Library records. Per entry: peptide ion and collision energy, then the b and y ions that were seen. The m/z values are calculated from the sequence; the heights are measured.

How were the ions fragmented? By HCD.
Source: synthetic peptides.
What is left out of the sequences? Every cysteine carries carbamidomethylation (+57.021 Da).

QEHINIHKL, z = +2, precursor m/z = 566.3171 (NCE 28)
{132.102, 7%} <y1>
{258.108, 11%} <b2>
{260.197, 100%} <y2>
{395.167, 20%} <b3>
{397.256, 43%} <y3>
{436.722, 12%} <b7^2>
{437.767, 67%} <y7^2>
{500.770, 43%} <b8^2>
{502.288, 7%} <y8^2>
{622.294, 10%} <b5>
{624.383, 46%} <y5>
{735.378, 20%} <b6>
{737.467, 33%} <y6>
{872.437, 27%} <b7>
{874.526, 39%} <y7>

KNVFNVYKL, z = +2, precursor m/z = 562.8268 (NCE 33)
{132.102, 9%} <y1>
{243.145, 14%} <b2>
{260.197, 100%} <y2>
{302.166, 4%} <b5^2>
{342.214, 24%} <b3>
{351.700, 2%} <b6^2>
{423.260, 31%} <y3>
{489.282, 14%} <b4>
{522.329, 9%} <y4>
{603.325, 31%} <b5>
{636.372, 15%} <y5>
{702.393, 69%} <b6>
{783.440, 26%} <y6>
{865.457, 54%} <b7>
{882.508, 23%} <y7>
{993.552, 4%} <b8>
{996.551, 34%} <y8>

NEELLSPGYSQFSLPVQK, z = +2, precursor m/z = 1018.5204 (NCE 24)
{147.113, 2%} <y1>
{244.093, 25%} <b2>
{275.171, 5%} <y2>
{373.135, 45%} <b3>
{374.240, 1%} <y3>
{471.293, 72%} <y4>
{486.219, 63%} <b4>
{584.377, 7%} <y5>
{599.304, 32%} <b5>
{671.409, 10%} <y6>
{675.856, 10%} <y12^2>
{686.336, 35%} <b6>
{719.372, 7%} <y13^2>
{775.914, 1%} <y14^2>
{783.388, 1%} <b7>
{818.477, 5%} <y7>
{832.456, 2%} <y15^2>
{840.410, 1%} <b8>
{896.978, 1%} <y16^2>
{946.536, 3%} <y8>
{961.499, 1%} <y17^2>
{1003.473, 3%} <b9>
{1033.568, 11%} <y9>
{1090.505, 1%} <b10>
{1196.631, 2%} <y10>
{1218.564, 1%} <b11>
{1253.652, 6%} <y11>
{1350.705, 100%} <y12>
{1365.632, 2%} <b12>
{1437.737, 49%} <y13>
{1452.664, 1%} <b13>
{1550.821, 13%} <y14>
{1565.748, 5%} <b14>
{1663.905, 3%} <y15>
{1761.869, 1%} <b16>
{1792.948, 1%} <y16>

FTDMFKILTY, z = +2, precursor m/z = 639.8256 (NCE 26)
{182.081, 70%} <y1>
{249.123, 65%} <b2>
{283.129, 96%} <y2>
{364.150, 48%} <b3>
{396.213, 6%} <y3>
{442.223, 1%} <b7^2>
{458.254, 1%} <y7^2>
{495.191, 15%} <b4>
{498.765, 3%} <b8^2>
{509.297, 3%} <y4>
{549.289, 12%} <b9^2>
{637.392, 30%} <y5>
{642.259, 18%} <b5>
{770.354, 9%} <b6>
{784.460, 56%} <y6>
{883.438, 37%} <b7>
{915.501, 28%} <y7>
{996.522, 78%} <b8>
{1030.528, 100%} <y8>
{1097.570, 50%} <b9>
{1131.575, 24%} <y9>

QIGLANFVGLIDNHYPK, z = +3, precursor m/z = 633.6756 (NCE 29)
{147.113, 11%} <y1>
{242.150, 17%} <b2>
{244.166, 22%} <y2>
{299.171, 18%} <b3>
{407.229, 6%} <y3>
{528.777, 8%} <y9^2>
{578.311, 13%} <y10^2>
{651.846, 12%} <y11^2>
{658.331, 10%} <y5>
{708.867, 18%} <y12^2>
{744.386, 52%} <y13^2>
{773.358, 13%} <y6>
{800.928, 23%} <y14^2>
{829.438, 100%} <y15^2>
{885.981, 10%} <y16^2>
{886.442, 17%} <y7>
{1056.547, 34%} <y9>
{1155.616, 12%} <y10>

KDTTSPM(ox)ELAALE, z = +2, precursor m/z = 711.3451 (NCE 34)
{148.060, 70%} <y1>
{244.129, 6%} <b2>
{261.145, 100%} <y2>
{315.658, 3%} <b6^2>
{332.182, 8%} <y3>
{345.177, 5%} <b3>
{389.176, 13%} <b7^2>
{403.219, 3%} <y4>
{446.225, 8%} <b4>
{453.697, 64%} <b8^2>
{510.239, 37%} <b9^2>
{533.257, 26%} <b5>
{545.758, 28%} <b10^2>
{581.276, 7%} <b11^2>
{630.309, 4%} <b6>
{777.345, 11%} <b7>
{889.434, 4%} <y8>
{906.387, 49%} <b8>
{1019.471, 16%} <b9>
{1090.509, 20%} <b10>
{1161.546, 44%} <b11>

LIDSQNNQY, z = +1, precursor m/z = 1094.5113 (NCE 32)
{227.175, 100%} <b2>
{310.140, 38%} <y2>
{342.202, 96%} <b3>
{424.183, 14%} <y3>
{429.234, 38%} <b4>
{557.293, 34%} <b5>
{671.336, 39%} <b6>
{785.379, 42%} <b7>
{913.437, 17%} <b8>

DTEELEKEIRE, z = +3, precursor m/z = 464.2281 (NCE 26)
{148.060, 4%} <y1>
{217.082, 13%} <b2>
{304.162, 2%} <y2>
{337.695, 6%} <y5^2>
{346.124, 1%} <b3>
{402.217, 5%} <y6^2>
{417.246, 7%} <y3>
{458.759, 15%} <y7^2>
{475.167, 1%} <b4>
{523.280, 31%} <y8^2>
{546.288, 8%} <y4>
{587.801, 100%} <y9^2>
{638.325, 15%} <y10^2>
{674.383, 5%} <y5>
{803.426, 3%} <y6>
{916.510, 2%} <y7>

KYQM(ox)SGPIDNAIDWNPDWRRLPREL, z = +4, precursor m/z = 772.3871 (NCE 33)
{132.102, 8%} <y1>
{292.166, 30%} <b2>
{327.649, 3%} <b5^2>
{356.160, 9%} <b6^2>
{375.893, 47%} <y8^3>
{404.687, 14%} <b7^2>
{420.224, 27%} <b3>
{446.586, 12%} <y10^3>
{461.229, 3%} <b8^2>
{470.296, 4%} <y7^2>
{484.600, 3%} <y11^3>
{514.298, 14%} <y4>
{518.742, 7%} <b9^2>
{546.627, 69%} <y12^3>
{563.336, 100%} <y8^2>
{567.260, 13%} <b4>
{575.763, 8%} <b10^2>
{584.969, 11%} <y13^3>
{611.282, 30%} <b11^2>
{620.849, 3%} <y9^2>
{622.664, 15%} <y14^3>
{627.382, 11%} <y5>
{646.343, 14%} <y15^3>
{654.292, 5%} <b5>
{669.375, 27%} <y10^2>
{684.357, 39%} <y16^3>
{711.313, 50%} <b6>
{722.699, 14%} <y17^3>
{726.397, 23%} <y11^2>
{792.745, 19%} <y19^3>
{811.752, 18%} <y20^3>
{819.437, 83%} <y12^2>
{840.763, 23%} <y21^3>
{876.950, 80%} <y13^2>
{889.775, 24%} <y22^3>
{890.768, 7%} <b22^3>
{921.450, 25%} <b8>
{932.461, 16%} <y23^3>
{933.492, 43%} <y14^2>
{969.011, 21%} <y15^2>
{986.815, 14%} <y24^3>
{1026.032, 22%} <y16^2>
{1036.477, 19%} <b9>
{1083.546, 31%} <y17^2>
{1150.520, 5%} <b10>
{1221.557, 5%} <b11>
{1260.641, 7%} <y21^2>

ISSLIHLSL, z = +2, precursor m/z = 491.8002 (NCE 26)
{110.071, 1%} <H immonium>
{132.102, 8%} <y1>
{201.123, 51%} <b2>
{219.134, 9%} <y2>
{288.155, 3%} <b3>
{326.195, 2%} <b6^2>
{332.218, 2%} <y3>
{382.737, 12%} <b7^2>
{391.742, 2%} <y7^2>
{401.239, 4%} <b4>
{426.253, 3%} <b8^2>
{435.258, 2%} <y8^2>
{469.277, 24%} <y4>
{514.324, 1%} <b5>
{582.361, 18%} <y5>
{651.382, 32%} <b6>
{695.445, 10%} <y6>
{764.466, 9%} <b7>
{782.477, 79%} <y7>
{851.499, 15%} <b8>
{869.509, 100%} <y8>

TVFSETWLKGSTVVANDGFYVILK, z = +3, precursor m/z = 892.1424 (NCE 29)
{147.113, 41%} <y1>
{201.123, 91%} <b2>
{260.197, 35%} <y2>
{348.192, 17%} <b3>
{373.281, 32%} <y3>
{472.349, 24%} <y4>
{782.481, 12%} <y6>
{839.503, 44%} <y7>
{855.975, 15%} <y16^2>
{954.529, 33%} <y8>
{964.477, 17%} <b8>
{1005.557, 22%} <y18^2>
{1068.572, 75%} <y9>
{1092.572, 15%} <b9>
{1139.609, 87%} <y10>
{1208.115, 19%} <b22^2>
{1237.652, 27%} <y22^2>
{1238.678, 100%} <y11>
{1337.746, 21%} <y12>
{1436.742, 12%} <b13>
{1582.848, 17%} <y15>

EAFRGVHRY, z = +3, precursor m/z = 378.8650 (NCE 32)
{182.081, 2%} <y1>
{201.087, 1%} <b2>
{238.124, 44%} <y3^2>
{287.658, 3%} <y4^2>
{316.169, 6%} <y5^2>
{338.182, 29%} <y2>
{394.220, 28%} <y6^2>
{399.206, 1%} <b7^2>
{467.754, 69%} <y7^2>
{475.241, 100%} <y3>
{477.257, 10%} <b8^2>
{503.272, 49%} <y8^2>
{561.278, 1%} <b5>
{574.310, 6%} <y4>
{631.331, 20%} <y5>
{660.346, 1%} <b6>
{797.405, 1%} <b7>

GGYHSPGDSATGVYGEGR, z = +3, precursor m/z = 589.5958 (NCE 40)
{175.119, 41%} <y1>
{181.095, 6%} <y3^2>
{232.140, 31%} <y2>
{291.138, 4%} <y5^2>
{361.183, 10%} <y3>
{415.172, 11%} <b4>
{418.204, 59%} <y4>
{429.672, 6%} <b9^2>
{502.204, 34%} <b5>
{581.268, 100%} <y5>
{680.336, 20%} <y6>
{737.358, 38%} <y7>
{771.306, 10%} <b8>
{838.405, 21%} <y8>
{858.338, 8%} <b9>
{929.375, 6%} <b10>
{1087.444, 5%} <b12>

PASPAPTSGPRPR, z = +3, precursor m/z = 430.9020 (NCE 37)
{169.097, 61%} <b2>
{175.119, 10%} <y1>
{256.129, 21%} <b3>
{272.172, 8%} <y2>
{291.677, 1%} <y5^2>
{335.193, 2%} <y6^2>
{385.717, 3%} <y7^2>
{424.219, 2%} <b5>
{434.243, 100%} <y8^2>
{469.762, 32%} <y9^2>
{518.288, 46%} <y10^2>
{525.326, 3%} <y4>
{561.804, 41%} <y11^2>
{582.347, 4%} <y5>
{597.323, 23%} <y12^2>
{669.379, 8%} <y6>
{770.427, 7%} <y7>
{867.480, 27%} <y8>
{938.517, 8%} <y9>
{1035.569, 2%} <y10>